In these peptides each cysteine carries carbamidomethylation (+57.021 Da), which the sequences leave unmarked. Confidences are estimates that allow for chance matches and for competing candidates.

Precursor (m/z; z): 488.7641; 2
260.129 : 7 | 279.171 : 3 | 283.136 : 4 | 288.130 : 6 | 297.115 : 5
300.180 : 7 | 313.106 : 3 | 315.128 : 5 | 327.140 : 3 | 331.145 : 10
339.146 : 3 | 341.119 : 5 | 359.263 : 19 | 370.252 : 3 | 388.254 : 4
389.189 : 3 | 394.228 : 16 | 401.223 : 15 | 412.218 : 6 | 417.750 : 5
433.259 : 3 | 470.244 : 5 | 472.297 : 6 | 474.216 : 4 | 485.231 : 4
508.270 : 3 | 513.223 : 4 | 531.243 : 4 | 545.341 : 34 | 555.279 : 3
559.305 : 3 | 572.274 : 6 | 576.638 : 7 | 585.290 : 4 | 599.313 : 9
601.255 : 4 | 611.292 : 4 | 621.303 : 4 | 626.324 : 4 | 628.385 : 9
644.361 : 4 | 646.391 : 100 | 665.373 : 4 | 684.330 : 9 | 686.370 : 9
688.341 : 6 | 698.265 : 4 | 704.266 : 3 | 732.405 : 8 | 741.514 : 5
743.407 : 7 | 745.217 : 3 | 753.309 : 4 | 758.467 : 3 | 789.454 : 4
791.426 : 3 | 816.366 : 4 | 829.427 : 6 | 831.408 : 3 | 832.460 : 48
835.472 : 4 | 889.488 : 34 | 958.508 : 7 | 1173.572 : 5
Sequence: SGWTWLVK - 99%
Chemical formula: C48H69N11O11
Mass error: -4.3 ppm
Bonds covered: 5 of 7
Observed mass: 975.514 Da
Peptide ends: one end was not made by the enzyme
Peaks accounted for: 359.263 y3, 545.341 y4, 646.391 y5, 832.460 y6, 889.488 y7, 628.385 y5-H2O, 288.130 internal-WT

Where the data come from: The proteins had been digested by trypsin. Acquisition was done on timsTOF Pro.